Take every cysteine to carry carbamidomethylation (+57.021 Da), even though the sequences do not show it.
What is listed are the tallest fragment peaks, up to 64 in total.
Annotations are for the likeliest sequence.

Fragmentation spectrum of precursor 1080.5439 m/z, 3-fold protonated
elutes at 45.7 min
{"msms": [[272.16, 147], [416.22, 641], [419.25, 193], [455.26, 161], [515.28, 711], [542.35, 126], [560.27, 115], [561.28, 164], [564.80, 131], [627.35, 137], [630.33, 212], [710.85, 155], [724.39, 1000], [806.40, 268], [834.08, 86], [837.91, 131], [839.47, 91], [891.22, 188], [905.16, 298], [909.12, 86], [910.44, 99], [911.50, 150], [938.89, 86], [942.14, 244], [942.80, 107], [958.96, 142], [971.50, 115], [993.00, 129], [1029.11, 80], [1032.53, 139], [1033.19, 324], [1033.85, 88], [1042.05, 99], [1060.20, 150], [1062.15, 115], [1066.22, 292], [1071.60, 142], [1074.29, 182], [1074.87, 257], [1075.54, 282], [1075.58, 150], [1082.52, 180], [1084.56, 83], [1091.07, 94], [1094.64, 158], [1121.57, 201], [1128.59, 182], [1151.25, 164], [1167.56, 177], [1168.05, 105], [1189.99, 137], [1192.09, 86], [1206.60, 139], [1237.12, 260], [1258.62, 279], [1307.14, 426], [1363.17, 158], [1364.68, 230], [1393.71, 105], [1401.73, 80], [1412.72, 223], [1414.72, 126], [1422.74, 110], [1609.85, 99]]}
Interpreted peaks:
724.39  y6
515.28  b5
416.22  b4
1307.14  b25 2+
1258.62  b24 2+
1074.87  precursor-NH3 3+
1412.72  y26 2+
419.25  y3
1128.59  y10
1363.17  y25 2+
710.85  y12 2+
272.16  internal-TGI
1071.60  y9
1032.53  y18-H2O 2+
627.35  y5
564.80  y10 2+
560.27  internal-PIYEG
1091.07  y19 2+
Candidate: (carb)-TTGIVLDSGDGVTHNVPIYEGYALPHAIMR (possible)
Neutral mass: 3238.610 Da

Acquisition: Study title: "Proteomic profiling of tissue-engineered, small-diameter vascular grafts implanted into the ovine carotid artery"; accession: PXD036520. Organism of origin: Ovis aries. Digestion of the proteins employed trypsin. The instrument was timsTOF Pro.